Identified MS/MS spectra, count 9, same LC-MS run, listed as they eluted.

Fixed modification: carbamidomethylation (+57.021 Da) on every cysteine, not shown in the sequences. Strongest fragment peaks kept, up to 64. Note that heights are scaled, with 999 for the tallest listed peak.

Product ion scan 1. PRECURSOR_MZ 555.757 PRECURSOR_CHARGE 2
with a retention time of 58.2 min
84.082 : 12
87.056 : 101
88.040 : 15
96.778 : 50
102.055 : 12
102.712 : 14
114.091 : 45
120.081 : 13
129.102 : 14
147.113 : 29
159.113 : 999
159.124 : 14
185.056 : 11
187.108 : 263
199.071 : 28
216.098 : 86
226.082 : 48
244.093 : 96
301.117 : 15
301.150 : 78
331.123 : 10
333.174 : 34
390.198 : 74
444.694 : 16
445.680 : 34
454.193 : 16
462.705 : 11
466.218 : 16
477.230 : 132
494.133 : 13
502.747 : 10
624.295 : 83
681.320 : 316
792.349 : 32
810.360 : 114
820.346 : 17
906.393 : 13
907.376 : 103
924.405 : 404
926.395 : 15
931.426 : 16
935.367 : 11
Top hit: SVNEGFSGGEK
Estimated confidence: 99%
Competing matches: none found
Intensity explained: 90%
Backbone bonds with an ion: 8 of 10
Measured neutral mass: 1109.499 Da
Order not shown by the fragments: S1-V2, G9-E10
Ions assigned: 159.11 -> a2, 924.41 -> y9, 681.32 -> y7, 187.11 -> b2, 477.23 -> y5, 810.36 -> y8, 907.38 -> y9-NH3, 87.06 -> imm(N), 244.09 -> int NE, 216.10 -> int NE-CO, 624.30 -> y6, 301.15 -> b3, 390.20 -> y4, 226.08 -> int NE-H2O, 333.17 -> y3, 792.35 -> y8-H2O, 147.11 -> y1, 454.19 -> y9-NH3^2, 129.10 -> y1-H2O, 120.08 -> imm(F), 906.39 -> y9-H2O, 84.08 -> imm(K-NH3), 102.06 -> imm(E), 462.71 -> y9^2, 331.12 -> int SGGE

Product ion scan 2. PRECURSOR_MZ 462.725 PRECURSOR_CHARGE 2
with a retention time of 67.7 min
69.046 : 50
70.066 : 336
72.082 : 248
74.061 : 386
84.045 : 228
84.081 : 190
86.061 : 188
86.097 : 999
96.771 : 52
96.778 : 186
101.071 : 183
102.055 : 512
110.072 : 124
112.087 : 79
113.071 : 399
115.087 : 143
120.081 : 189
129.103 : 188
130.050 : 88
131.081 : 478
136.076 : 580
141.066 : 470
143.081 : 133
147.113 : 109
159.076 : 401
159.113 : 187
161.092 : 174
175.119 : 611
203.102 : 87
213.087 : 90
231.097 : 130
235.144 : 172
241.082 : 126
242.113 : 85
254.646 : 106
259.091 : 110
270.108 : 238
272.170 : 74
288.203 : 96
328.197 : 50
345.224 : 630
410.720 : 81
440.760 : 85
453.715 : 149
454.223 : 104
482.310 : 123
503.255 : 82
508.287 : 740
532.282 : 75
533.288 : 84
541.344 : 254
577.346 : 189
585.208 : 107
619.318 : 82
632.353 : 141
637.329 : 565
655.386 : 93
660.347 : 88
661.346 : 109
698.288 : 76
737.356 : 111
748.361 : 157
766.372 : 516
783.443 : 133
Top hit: GTEEYGIR
Estimated confidence: 99%
Competing matches: none found
Intensity explained: 61%
Backbone bonds with an ion: 6 of 7
Measured neutral mass: 923.435 Da
Order not shown by the fragments: G1-T2
Ions assigned: 86.10 -> imm(L/I), 508.29 -> y4, 345.22 -> y3, 175.12 -> y1, 136.08 -> imm(Y), 637.33 -> y5, 766.37 -> y6, 102.06 -> imm(E), 131.08 -> a2, 141.07 -> b2-H2O, 159.08 -> b2, 74.06 -> imm(T), 270.11 -> b3-H2O, 84.05 -> imm(E-H2O), 748.36 -> y6-H2O, 453.72 -> parent-H2O^2, 231.10 -> int TE, 241.08 -> int EE-H2O, 259.09 -> int EE, 254.65 -> y4^2, 288.20 -> y2, 213.09 -> int TE-H2O, 203.10 -> int TE-CO, 619.32 -> y5-H2O, 112.09 -> imm(R-NH3), 328.20 -> y3-NH3

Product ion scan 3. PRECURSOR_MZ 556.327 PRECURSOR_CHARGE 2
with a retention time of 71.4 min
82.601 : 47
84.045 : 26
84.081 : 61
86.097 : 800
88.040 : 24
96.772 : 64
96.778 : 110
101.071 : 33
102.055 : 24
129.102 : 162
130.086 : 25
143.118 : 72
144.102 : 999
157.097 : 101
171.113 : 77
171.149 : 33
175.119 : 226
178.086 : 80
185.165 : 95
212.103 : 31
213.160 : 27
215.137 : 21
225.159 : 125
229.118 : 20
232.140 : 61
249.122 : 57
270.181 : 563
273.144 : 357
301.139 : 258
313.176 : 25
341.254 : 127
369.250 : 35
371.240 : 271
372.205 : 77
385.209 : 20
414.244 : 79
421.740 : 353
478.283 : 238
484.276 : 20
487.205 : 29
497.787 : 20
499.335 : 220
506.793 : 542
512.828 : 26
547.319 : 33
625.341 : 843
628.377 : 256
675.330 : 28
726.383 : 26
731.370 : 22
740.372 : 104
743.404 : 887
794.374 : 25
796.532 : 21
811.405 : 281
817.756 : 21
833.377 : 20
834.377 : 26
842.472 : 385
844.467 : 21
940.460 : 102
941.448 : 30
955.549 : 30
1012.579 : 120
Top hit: VGLVDEKPVR
Estimated confidence: 99%
Competing matches: none found
Intensity explained: 60%
Backbone bonds with an ion: 8 of 9
Measured neutral mass: 1110.639 Da
Order not shown by the fragments: P8-V9
Ions assigned: 743.40 -> y6, 86.10 -> imm(L/I), 270.18 -> b3, 506.79 -> y9^2, 842.47 -> y7, 421.74 -> y7^2, 371.24 -> y3, 628.38 -> y5, 478.28 -> y8^2, 175.12 -> y1, 499.34 -> y4, 129.10 -> a2, 341.25 -> a4, 1012.58 -> y9, 157.10 -> b2, 185.17 -> int LV-CO, 372.21 -> y6^2, 171.11 -> int GL, 143.12 -> int GL-CO, 84.08 -> imm(K-NH3), 369.25 -> b4, 547.32 -> parent-H2O^2, 955.55 -> y8, 213.16 -> int LV, 84.05 -> imm(E-H2O), 726.38 -> y6-NH3, 88.04 -> imm(D), 102.06 -> imm(E), 484.28 -> b5, 497.79 -> y9-H2O^2, 385.21 -> int GLVD

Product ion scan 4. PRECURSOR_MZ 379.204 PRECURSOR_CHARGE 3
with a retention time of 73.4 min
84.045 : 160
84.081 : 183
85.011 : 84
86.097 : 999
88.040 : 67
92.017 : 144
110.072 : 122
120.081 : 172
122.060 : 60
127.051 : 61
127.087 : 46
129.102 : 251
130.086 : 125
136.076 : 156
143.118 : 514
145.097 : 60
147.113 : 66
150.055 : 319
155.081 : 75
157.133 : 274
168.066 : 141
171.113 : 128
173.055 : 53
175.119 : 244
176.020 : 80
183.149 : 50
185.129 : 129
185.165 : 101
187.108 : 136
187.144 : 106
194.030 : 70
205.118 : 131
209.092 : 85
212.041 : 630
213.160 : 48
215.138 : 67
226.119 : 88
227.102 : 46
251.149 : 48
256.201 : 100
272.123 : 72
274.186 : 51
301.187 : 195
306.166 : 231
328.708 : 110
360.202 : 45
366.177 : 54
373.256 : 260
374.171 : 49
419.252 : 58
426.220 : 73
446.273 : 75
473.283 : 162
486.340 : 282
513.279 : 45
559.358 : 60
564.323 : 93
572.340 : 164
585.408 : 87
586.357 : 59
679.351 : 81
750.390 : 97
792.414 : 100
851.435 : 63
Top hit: LTELDELFR
Estimated confidence: 95%
Competing matches: none found
Intensity explained: 23%
Backbone bonds with an ion: 5 of 8
Measured neutral mass: 1134.590 Da
Order not shown by the fragments: L1-T2, E6-F8
Ions assigned: 86.10 -> imm(L/I), 175.12 -> y1, 120.08 -> imm(F), 84.05 -> imm(E-H2O), 187.14 -> a2, 792.41 -> y6, 564.32 -> y4, 679.35 -> y5, 215.14 -> b2, 88.04 -> imm(D)

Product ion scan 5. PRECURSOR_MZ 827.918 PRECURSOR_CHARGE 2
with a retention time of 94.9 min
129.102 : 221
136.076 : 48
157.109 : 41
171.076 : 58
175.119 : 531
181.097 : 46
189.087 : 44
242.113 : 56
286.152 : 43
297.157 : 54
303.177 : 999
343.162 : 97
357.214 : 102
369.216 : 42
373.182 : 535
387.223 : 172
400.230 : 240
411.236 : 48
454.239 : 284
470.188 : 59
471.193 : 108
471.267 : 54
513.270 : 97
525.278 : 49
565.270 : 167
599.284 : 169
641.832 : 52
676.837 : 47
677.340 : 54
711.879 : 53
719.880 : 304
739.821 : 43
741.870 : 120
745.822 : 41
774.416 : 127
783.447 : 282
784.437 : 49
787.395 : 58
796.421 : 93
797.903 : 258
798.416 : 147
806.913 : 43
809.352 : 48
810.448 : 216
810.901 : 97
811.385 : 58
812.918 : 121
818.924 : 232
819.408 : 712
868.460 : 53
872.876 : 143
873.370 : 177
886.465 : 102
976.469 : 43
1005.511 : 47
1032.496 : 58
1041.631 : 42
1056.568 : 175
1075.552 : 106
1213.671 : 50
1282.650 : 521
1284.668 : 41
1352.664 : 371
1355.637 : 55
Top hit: TERPDAVVHFAEQR
Estimated confidence: 90%
Competing matches: none found
Intensity explained: 38%
Backbone bonds with an ion: 6 of 13
Measured neutral mass: 1653.821 Da
Order not shown by the fragments: T1-D5, A6-V7, F10-E12
Ions assigned: 303.18 -> y2, 819.41 -> parent-NH3^2, 175.12 -> y1, 1352.66 -> b12, 818.92 -> parent-H2O^2, 1056.57 -> y9, 599.28 -> b5, 886.47 -> y7, 787.40 -> y6, 677.34 -> b12^2 iso1, 868.46 -> b8, 676.84 -> b12^2, 1005.51 -> b9, 286.15 -> y2-NH3, 157.11 -> y1-H2O

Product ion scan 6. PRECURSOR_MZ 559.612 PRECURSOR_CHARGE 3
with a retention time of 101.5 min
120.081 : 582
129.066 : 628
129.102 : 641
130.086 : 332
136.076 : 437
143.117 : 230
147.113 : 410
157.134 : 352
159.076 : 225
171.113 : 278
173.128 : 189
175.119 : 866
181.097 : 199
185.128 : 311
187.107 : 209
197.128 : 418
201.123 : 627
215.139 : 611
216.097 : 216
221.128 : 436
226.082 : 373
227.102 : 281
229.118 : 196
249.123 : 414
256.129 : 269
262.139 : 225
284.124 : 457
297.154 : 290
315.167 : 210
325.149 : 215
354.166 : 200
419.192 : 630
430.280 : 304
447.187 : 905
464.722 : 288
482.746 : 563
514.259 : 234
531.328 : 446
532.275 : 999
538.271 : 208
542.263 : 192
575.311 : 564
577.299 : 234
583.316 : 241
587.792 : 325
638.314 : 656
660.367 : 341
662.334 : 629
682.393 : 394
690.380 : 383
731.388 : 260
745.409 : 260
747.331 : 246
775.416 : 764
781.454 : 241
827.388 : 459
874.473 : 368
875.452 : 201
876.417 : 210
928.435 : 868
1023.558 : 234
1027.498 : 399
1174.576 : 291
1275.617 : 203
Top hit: AGSSVTFVTGHEEIDK
Estimated confidence: 99%
Competing matches: none found
Intensity explained: 27%
Backbone bonds with an ion: 9 of 15
Measured neutral mass: 1675.814 Da
Order not shown by the fragments: A1-G2, S4-V5, G10-I14
Ions assigned: 928.44 -> y8, 638.31 -> y11^2, 129.10 -> y1-H2O, 129.07 -> b2, 120.08 -> imm(F), 827.39 -> y7, 147.11 -> y1, 1027.50 -> y9, 130.09 -> y1-NH3, 587.79 -> y10^2, 1174.58 -> y10, 464.72 -> y8^2, 514.26 -> y9^2, 262.14 -> y2, 216.10 -> b3, 1275.62 -> y11

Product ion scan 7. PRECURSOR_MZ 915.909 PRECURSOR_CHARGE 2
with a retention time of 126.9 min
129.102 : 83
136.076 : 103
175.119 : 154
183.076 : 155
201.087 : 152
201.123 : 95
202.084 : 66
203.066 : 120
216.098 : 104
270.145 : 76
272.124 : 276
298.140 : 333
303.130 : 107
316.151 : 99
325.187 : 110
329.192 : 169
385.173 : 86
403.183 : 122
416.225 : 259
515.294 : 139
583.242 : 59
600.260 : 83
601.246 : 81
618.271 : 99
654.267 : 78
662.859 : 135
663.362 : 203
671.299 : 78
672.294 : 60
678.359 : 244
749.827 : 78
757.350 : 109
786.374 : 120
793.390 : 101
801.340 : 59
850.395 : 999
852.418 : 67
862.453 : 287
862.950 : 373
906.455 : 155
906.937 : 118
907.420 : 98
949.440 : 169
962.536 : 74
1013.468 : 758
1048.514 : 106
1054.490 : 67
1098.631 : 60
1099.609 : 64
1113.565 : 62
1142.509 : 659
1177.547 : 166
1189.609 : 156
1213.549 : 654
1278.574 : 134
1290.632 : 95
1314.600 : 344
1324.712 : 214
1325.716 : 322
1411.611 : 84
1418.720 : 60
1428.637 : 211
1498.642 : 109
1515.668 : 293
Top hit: DSISNTAEYGDYVSGPR
Estimated confidence: 99%
Competing matches: none found
Intensity explained: 54%
Backbone bonds with an ion: 13 of 16
Measured neutral mass: 1829.803 Da
Order not shown by the fragments: D1-S2, Y9-G10, G15-P16
Ions assigned: 1013.47 -> y9, 1142.51 -> y10, 1213.55 -> y11, 1314.60 -> y12, 298.14 -> b3-H2O, 1515.67 -> y14, 416.23 -> y4, 678.36 -> y6, 1428.64 -> y13, 329.19 -> y3, 183.08 -> int AE-H2O, 175.12 -> y1, 201.09 -> int AE, 515.29 -> y5, 403.18 -> b4, 203.07 -> b2, 1498.64 -> y14-NH3, 303.13 -> int SNT, 216.10 -> int NT, 136.08 -> imm(Y), 793.39 -> y7, 618.27 -> b6, 316.15 -> b3, 201.12 -> int SI, 385.17 -> b4-H2O, 1411.61 -> y13-NH3, 600.26 -> b6-H2O, 601.25 -> b6-NH3, 749.83 -> y14-NH3^2, 671.30 -> b7-H2O, 202.08 -> int SN

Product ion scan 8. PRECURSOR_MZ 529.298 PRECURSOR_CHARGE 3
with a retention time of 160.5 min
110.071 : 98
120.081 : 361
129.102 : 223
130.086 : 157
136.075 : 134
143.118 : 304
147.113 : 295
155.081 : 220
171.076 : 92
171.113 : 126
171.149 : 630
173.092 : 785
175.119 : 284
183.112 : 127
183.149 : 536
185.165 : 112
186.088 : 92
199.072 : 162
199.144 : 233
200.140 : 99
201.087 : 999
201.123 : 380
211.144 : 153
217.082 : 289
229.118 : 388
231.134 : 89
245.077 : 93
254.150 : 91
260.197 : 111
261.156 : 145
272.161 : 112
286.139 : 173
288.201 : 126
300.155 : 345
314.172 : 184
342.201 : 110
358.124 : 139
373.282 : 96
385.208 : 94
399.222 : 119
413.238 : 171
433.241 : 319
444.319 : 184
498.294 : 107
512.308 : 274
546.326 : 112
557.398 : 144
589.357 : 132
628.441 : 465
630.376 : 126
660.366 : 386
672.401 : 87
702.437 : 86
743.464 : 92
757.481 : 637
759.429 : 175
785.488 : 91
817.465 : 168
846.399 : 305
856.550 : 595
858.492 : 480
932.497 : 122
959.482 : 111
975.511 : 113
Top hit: VADLLVSEVNITANK
Estimated confidence: 99%
Competing matches: none found
Intensity explained: 20%
Backbone bonds with an ion: 11 of 14
Measured neutral mass: 1584.872 Da
Order not shown by the fragments: V1-A2, S7-E8, T12-A13
Ions assigned: 660.37 -> y6, 433.24 -> y4, 143.12 -> a2, 147.11 -> y1, 512.31 -> b5, 129.10 -> y1-H2O, 759.43 -> y7, 286.14 -> b3, 130.09 -> y1-NH3, 261.16 -> y2, 171.11 -> b2, 399.22 -> b4, 975.51 -> y9, 546.33 -> y5
Probably co-isolated: VVDLAEIVAK/2 at m/z 528.82, with 199.14 -> b2, 314.17 -> b3, 498.29 -> b5, 743.46 -> y7, 858.49 -> y8

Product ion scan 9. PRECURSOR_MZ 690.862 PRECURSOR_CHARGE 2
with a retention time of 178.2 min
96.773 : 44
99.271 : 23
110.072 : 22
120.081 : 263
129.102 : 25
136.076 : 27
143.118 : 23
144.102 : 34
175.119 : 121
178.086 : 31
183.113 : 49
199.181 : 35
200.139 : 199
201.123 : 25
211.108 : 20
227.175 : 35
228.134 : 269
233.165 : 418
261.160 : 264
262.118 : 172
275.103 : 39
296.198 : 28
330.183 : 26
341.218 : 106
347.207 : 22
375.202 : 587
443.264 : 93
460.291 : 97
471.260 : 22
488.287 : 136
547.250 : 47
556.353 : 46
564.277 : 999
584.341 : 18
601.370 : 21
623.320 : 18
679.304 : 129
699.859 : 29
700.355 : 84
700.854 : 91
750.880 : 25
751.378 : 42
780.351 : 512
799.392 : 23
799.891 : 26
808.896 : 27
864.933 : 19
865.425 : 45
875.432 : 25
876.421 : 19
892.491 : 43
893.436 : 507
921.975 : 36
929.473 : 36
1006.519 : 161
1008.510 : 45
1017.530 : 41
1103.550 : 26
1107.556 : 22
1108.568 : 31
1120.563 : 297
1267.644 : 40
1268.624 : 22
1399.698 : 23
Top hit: IFNLLTDPYER
Estimated confidence: 99%
Competing matches: none found
Intensity explained: 80%
Backbone bonds with an ion: 7 of 10
Measured neutral mass: 1379.709 Da
Order not shown by the fragments: I1-F2, P8-E10
Ions assigned: 564.28 -> y4, 375.20 -> b3, 780.35 -> y6, 893.44 -> y7, 233.17 -> a2, 1120.56 -> y9, 228.13 -> int NL, 261.16 -> b2, 120.08 -> imm(F), 200.14 -> int NL-CO, 262.12 -> int FN, 1006.52 -> y8, 488.29 -> b4, 679.30 -> y5, 175.12 -> y1, 341.22 -> int NLL, 460.29 -> a4, 547.25 -> y4-NH3, 227.18 -> int LL, 199.18 -> int LL-CO, 136.08 -> imm(Y), 875.43 -> y7-H2O, 471.26 -> b4-NH3, 347.21 -> a3, 601.37 -> b5, 584.34 -> b5-NH3

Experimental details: Sample details: organism: Synechococcus; treatment: cyanophage infection. Proteins were digested with trypsin. MS2 spectra: HCD, acquired on Q Exactive.